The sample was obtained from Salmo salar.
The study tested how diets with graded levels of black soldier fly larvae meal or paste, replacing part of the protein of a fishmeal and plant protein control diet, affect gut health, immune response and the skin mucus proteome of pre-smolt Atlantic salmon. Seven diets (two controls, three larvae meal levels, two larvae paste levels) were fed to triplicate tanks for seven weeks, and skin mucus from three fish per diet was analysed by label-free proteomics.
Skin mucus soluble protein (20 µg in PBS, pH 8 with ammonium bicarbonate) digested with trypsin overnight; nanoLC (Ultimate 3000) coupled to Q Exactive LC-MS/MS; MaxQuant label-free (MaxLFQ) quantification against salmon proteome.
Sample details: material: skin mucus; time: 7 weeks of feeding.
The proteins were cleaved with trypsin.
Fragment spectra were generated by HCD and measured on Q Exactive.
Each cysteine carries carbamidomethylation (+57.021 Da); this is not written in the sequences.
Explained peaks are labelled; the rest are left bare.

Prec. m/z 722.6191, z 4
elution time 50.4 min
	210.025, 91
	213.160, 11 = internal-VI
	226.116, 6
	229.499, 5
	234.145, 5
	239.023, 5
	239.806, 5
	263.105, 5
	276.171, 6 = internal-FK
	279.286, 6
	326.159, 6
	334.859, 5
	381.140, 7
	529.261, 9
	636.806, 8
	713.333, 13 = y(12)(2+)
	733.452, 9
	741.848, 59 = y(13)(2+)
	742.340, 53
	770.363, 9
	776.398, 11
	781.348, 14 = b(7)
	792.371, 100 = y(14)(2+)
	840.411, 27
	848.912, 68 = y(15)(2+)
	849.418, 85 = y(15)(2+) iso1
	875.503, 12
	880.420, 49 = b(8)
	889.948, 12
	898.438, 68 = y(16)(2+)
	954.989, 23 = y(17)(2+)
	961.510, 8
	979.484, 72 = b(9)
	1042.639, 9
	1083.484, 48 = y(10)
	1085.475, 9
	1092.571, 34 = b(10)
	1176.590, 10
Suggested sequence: GFFKEGDVVIVLTGWRPGSGYTNTMR - 90%
Modified residues: none | Formula: C131H199N35O37S | Theoretical neutral mass: 2886.4487 Da | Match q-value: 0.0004 | Stretches of unproven order: G1-D7, W15-R16, P17-R26